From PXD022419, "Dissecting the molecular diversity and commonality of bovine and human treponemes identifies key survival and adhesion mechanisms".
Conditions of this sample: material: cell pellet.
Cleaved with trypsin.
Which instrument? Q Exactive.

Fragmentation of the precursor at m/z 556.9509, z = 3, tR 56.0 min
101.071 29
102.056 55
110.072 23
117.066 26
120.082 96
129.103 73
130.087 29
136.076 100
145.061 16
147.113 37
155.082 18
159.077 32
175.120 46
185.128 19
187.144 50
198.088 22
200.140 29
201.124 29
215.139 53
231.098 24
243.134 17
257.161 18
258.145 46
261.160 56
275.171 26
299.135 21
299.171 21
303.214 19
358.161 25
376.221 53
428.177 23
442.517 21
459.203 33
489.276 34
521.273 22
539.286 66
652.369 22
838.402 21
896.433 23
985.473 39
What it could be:
* GSATEITLEDIYTQK, firm, 99%
Modifications: none; Formula: C72H117N17O28; Calculated monoisotopic mass: 1667.8254 Da; Precursor mass error: +3.3 ppm; Share of listed intensity explained: 52%; Bonds covered: 7 of 14; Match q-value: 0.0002; Neutral mass: 1667.831 Da
Identified fragments: 147.113 -> y1 +K | 275.171 -> y2 +Q | 376.221 -> y3 +T | 539.286 -> y4 +Y | 652.369 -> y5 +I | 896.433 -> y7 +ED | 145.061 -> b2 +GS | 129.103 -> y1-H2O | 130.087 -> y1-NH3 | 257.161 -> y2-H2O | 258.145 -> y2-NH3 | 521.273 -> y4-H2O | 198.088 -> b3-H2O | 299.135 -> b4-H2O | 428.177 -> b5-H2O | 117.066 -> a2 | 358.161 -> LED internal | 101.071 -> Q immonium | 102.056 -> E immonium | 136.076 -> Y immonium